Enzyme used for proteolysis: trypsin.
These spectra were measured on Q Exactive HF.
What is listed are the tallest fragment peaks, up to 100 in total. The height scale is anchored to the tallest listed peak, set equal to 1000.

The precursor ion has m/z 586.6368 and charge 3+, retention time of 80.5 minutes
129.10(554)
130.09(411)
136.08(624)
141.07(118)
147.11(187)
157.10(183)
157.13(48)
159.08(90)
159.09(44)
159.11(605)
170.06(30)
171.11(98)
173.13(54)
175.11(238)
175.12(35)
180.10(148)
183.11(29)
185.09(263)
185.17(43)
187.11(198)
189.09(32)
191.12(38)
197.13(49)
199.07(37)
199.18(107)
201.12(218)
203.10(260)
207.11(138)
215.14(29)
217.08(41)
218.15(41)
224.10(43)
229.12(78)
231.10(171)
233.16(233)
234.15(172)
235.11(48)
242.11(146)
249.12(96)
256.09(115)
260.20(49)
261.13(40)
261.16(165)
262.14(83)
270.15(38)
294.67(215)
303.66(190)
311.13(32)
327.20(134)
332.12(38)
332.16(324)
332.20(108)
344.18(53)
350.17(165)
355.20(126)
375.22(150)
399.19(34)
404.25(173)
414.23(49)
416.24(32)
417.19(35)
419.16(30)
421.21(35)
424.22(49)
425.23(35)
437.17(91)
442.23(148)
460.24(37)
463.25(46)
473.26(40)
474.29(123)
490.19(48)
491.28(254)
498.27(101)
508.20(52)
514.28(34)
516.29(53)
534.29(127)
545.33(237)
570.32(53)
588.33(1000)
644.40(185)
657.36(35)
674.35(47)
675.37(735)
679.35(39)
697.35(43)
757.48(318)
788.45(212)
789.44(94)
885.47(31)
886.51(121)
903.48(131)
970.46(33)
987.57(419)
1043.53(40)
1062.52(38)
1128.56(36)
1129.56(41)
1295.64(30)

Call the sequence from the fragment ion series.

Neutral mass 1756.889 Da (precursor m/z 586.6368, 3+).

y series from the C-terminal end, starting value H2O + H+ (19.018):
y1 147.11: +128.09 = K
y2 234.15: +87.04 = S
y4 404.25: +170.10 = a mass that would fit A + V, or G + L/I
y5 491.28: +87.03 = S
y6 588.33: +97.05 = P
y7 675.37: +87.04 = S
y8 788.45: +113.08 = L/I
y9 903.48: +115.03 = D
y 1295.64: +392.16 = an unresolved gap
How far from the last y ion to MH+? 462.26 = an unresolved gap

Stepping through the b ions from the N-terminus, beginning from a proton (1.007):
b2 203.10: +202.09 = a mass that would fit A + M, or T + T
b3 350.17: +147.07 = F
b4 463.25: +113.08 = L/I
b5 534.29: +71.04 = A
b6 697.35: +163.06 = Y
b 970.46: +273.11 = a mass that would fit C(+57.02) + L/I, or S + W

From b 697.35, y 903.48 and the neutral mass: 158.07 = a mass that would fit A + S, or G + T

The steps fix (202.09 Da)FLAY(158.07 Da)DLSPS(170.10 Da)SK, where a mass stands for residues that they leave open. Mass does not tell L from I, so L stands for either.

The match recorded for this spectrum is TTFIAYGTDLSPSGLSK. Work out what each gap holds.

202.09 = TT (calculated 202.095)
158.07 = GT (calculated 158.069)
170.10 = GL (calculated 170.106)
Calculated mass 1756.888 Da; observed 1756.889 Da.

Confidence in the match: secure, 99%
Fragment ions:
ion	m/z
y1	147.11
y2	234.15
y4	404.25
y5	491.28
y6	588.33
y6^2+	294.67
y7	675.37
y8	788.45
y9	903.48
y13	1295.64
b2	203.10
b3	350.17
b4	463.25
b5	534.29
b6	697.35
b9	970.46
y1-H2O	129.10
y1-NH3	130.09
y5-H2O	473.26
y6-H2O	570.32
y7-H2O	657.36
y9-H2O	885.47
y11-H2O	1043.53
b2-H2O	185.09
b3-H2O	332.16
b5-H2O	516.29
b6-H2O	679.35
a2	175.11
int. GT-H2O	141.07
int. GT	159.08
int. GL	171.11
int. LS-CO	173.13
int. LS-H2O	183.11
int. TD-CO	189.09
int. TD-H2O	199.07
int. LS	201.12
int. AY-CO	207.11
int. TD	217.08
int. PSG-H2O	224.10
int. DL	229.12
int. FI-CO	233.16
int. AY	235.11
int. PSG	242.11
int. TF	249.12
int. FI	261.16
int. FIA	332.20
int. PSGL	355.20
int. TDLS	417.19
int. YGTD	437.17
int. PSGLS	442.23
Y immonium	136.08